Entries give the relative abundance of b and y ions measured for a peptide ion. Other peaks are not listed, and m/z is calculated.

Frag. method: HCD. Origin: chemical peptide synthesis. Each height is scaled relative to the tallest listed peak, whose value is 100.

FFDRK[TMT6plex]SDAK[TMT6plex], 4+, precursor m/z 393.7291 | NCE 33
376.276/20.0% "y1"
388.248/12.0% "y6+++"
426.591/32.0% "y7+++"
447.313/11.0% "y2"
475.614/100.0% "y8+++"
503.818/5.0% "y5++"
563.298/5.0% "b7++"
649.372/3.0% "y4"

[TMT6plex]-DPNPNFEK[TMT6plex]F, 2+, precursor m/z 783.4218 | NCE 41
345.197/100.0% "b1"
442.250/7.0% "b2"
505.779/2.0% "y6++"
523.344/29.0% "y2"
556.293/31.0% "b3"
652.387/19.0% "y3"
653.346/4.0% "b4"
700.882/2.0% "b8++"
767.389/10.0% "b5"
799.455/19.0% "y4"
913.498/8.0% "y5"
914.457/7.0% "b6"
1010.551/41.0% "y6"
1043.500/5.0% "b7"
1124.594/4.0% "y7"
1221.646/21.0% "y8"

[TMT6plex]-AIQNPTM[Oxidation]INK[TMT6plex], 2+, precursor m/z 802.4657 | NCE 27
301.207/50.0% "b1"
376.276/50.0% "y1"
414.291/75.0% "b2"
490.319/25.0% "y2"
542.350/75.0% "b3"
656.393/100.0% "b4"
948.539/50.0% "y6"
1062.582/25.0% "y7"

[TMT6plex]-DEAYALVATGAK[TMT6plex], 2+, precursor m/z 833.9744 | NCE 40
345.197/96.0% "b1"
376.276/27.0% "y1"
447.313/14.0% "y2"
474.240/56.0% "b2"
504.334/39.0% "y3"
545.277/63.0% "b3"
605.382/26.0% "y4"
676.419/41.0% "y5"
708.340/71.0% "b4"
775.488/21.0% "y6"
779.377/100.0% "b5"
888.572/14.0% "y7"
892.461/57.0% "b6"
991.530/25.0% "b7"
1062.567/11.0% "b8"

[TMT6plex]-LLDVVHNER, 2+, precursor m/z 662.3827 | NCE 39
175.119/54.0% "y1"
304.162/8.0% "y2"
343.254/49.0% "b1"
418.204/11.0% "y3"
453.784/18.0% "b6++"
456.338/19.0% "b2"
510.806/15.0% "b7++"
555.263/15.0% "y4"
571.365/100.0% "b3"
575.327/10.0% "b8++"
670.434/54.0% "b4"
753.400/69.0% "y6"
769.502/53.0% "b5"
868.427/20.0% "y7"
906.561/8.0% "b6"
981.511/25.0% "y8"
1020.604/4.0% "b7"
1149.646/14.0% "b8"

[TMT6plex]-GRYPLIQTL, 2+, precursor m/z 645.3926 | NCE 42
132.102/47.6% "y1"
233.150/45.2% "y2"
287.192/9.5% "b1"
352.208/38.1% "b4++"
361.208/7.1% "y3"
408.750/100.0% "b5++"
443.293/50.0% "b2"
465.292/61.9% "b6++"
529.321/66.7% "b7++"
579.845/9.5% "b8++"
606.356/9.5% "b3"
684.429/4.8% "y6"
703.409/9.5% "b4"
816.493/57.1% "b5"
929.577/26.2% "b6"
1057.636/7.1% "b7"

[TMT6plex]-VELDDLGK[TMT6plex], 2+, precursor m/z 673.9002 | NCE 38
329.239/73.0% "b1"
376.276/31.0% "y1"
433.297/51.0% "y2"
458.281/75.0% "b2"
546.381/92.0% "y3"
571.365/24.0% "b3"
661.408/68.0% "y4"
686.392/63.0% "b4"
776.435/37.0% "y5"
801.419/100.0% "b5"
889.519/33.0% "y6"
914.503/19.0% "b6"
971.525/7.0% "b7"
1018.562/52.0% "y7"

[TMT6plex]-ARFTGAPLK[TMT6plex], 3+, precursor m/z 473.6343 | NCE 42
229.158/24.0% "b2++"
293.710/22.0% "y3++"
301.207/11.0% "b1"
353.216/2.0% "b4++"
376.276/100.0% "y1"
381.727/13.0% "b5++"
417.245/17.0% "b6++"
457.308/4.0% "b2"
465.772/18.0% "b7++"
489.360/65.0% "y2"
522.314/6.0% "b8++"
586.413/58.0% "y3"
657.450/6.0% "y4"
705.424/1.0% "b4"
714.471/7.0% "y5"
762.446/12.0% "b5"
815.519/5.0% "y6"
833.483/17.0% "b6"
930.536/1.0% "b7"
962.587/2.0% "y7"
1043.620/3.0% "b8"